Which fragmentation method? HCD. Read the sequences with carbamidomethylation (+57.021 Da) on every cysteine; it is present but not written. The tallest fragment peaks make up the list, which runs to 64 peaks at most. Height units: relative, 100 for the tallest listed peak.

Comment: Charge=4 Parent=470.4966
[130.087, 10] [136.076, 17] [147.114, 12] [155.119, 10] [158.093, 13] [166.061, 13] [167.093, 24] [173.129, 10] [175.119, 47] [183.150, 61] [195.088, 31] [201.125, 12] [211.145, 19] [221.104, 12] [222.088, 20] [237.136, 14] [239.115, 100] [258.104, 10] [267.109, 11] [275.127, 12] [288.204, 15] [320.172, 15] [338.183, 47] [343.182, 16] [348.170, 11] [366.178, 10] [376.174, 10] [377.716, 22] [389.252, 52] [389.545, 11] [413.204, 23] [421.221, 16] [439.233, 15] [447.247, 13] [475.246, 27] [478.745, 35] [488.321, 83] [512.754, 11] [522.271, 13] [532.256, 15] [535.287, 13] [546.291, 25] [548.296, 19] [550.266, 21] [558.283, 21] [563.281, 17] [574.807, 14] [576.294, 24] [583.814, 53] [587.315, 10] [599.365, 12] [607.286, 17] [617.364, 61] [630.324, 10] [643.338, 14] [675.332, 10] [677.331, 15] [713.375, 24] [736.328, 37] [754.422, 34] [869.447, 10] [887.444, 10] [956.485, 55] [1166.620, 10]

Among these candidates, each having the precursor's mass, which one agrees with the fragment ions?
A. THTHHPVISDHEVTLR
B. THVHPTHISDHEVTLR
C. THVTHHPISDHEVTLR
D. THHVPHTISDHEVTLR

C, that is, THVTHHPISDHEVTLR.

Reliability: 99%
Annotation: y1 (175.119) | y2 (288.204) | y3 (389.252) | y4 (488.321) | y5 (617.364) | y6 (754.422) | y6^2 (377.716) | y7 (869.447) | y8 (956.485) | y8^2 (478.745) | y9^2 (535.287) | y10 (1166.620) | y10^2 (583.814) | y10^3 (389.545) | b2 (239.115) | b3 (338.183) | b4 (439.233) | b5 (576.294) | b10^2 (563.281) | y1-NH3 (158.093) | y10-H2O^2 (574.807) | y11-H2O^2 (643.338) | b2-H2O (221.104) | b3-H2O (320.172) | b4-H2O (421.221) | b5-H2O (558.283) | b6-H2O^2 (348.170) | a5 (548.296) | internal-VT-CO (173.129) | internal-PI-CO (183.150) | internal-VT (201.125) | internal-PI (211.145) | internal-HV (237.136) | internal-HE (267.109) | internal-HH (275.127) | internal-HEV (366.178) | internal-THH (376.174) | internal-PISD (413.204) | internal-HVTH (475.246) | internal-PISDH (550.266)